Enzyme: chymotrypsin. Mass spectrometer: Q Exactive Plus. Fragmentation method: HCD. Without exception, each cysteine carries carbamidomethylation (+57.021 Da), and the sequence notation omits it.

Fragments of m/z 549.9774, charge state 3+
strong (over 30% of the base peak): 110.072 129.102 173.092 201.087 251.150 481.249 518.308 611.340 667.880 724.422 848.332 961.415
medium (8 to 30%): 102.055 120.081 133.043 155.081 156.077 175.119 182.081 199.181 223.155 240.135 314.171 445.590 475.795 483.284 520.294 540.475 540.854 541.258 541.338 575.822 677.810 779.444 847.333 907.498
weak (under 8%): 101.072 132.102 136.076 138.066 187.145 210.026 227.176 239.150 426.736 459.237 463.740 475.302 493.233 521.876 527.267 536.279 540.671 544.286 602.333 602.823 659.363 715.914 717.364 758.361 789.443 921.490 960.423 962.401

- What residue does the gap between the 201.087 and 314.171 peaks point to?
  Subtraction gives 113.084, which matches the residue mass of leucine or isoleucine (L/I) (113.084).

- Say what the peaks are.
  m/z 779.444: y7
m/z 518.308: y9^2+
m/z 575.822: y10^2+
m/z 611.340: y11^2+
m/z 667.880: y12^2+
m/z 445.590: y12^3+
m/z 724.422: y13^2+
m/z 483.284: y13^3+
m/z 201.087: b2
m/z 314.171: b3
m/z 602.333: y11-18^2+
m/z 602.823: y11-17^2+
m/z 659.363: y12-17^2+
m/z 715.914: y13-17^2+
m/z 173.092: a2
m/z 199.181: internal II-28
m/z 227.176: internal II
m/z 101.072: imm Q
m/z 102.055: imm E
m/z 120.081: imm F

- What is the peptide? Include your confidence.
  1) AEIIADKQSGKKRGF (0.99)